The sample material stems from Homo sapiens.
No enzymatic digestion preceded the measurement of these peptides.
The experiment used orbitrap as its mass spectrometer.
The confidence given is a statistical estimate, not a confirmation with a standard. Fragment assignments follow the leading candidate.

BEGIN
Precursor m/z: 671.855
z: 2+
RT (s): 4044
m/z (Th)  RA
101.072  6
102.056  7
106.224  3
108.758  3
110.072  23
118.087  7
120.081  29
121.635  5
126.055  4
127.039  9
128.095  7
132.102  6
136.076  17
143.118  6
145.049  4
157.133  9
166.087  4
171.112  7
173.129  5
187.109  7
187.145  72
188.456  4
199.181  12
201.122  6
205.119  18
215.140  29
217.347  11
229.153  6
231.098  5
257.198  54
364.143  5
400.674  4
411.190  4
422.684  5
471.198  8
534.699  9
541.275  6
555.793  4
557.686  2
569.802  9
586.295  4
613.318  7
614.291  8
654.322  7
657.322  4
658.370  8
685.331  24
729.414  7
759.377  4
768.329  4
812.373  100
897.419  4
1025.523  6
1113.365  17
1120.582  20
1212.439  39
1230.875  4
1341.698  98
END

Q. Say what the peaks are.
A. H immonium 110.072, y1 118.087, F immonium 120.081, y2-18 187.109, a2 187.145, y2 205.119, b2 215.140, int FDHA 471.198, y10-18^2+ 555.793, b10^2+ 569.802, b11^2+ 613.318, b5 614.291, y6 658.370, b6 685.331, y7 729.414, b8 897.419, b9 1025.523, b10-18 1120.582

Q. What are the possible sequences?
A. TLFDHAPDKLSV, 99%

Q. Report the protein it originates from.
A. Beta-parvin (PARVB, Q9HBI1), residues 244 to 255.

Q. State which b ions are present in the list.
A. b2, b5, b6, b8, b9, b10 and b11.

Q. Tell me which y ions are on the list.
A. y1, y2, y6 and y7.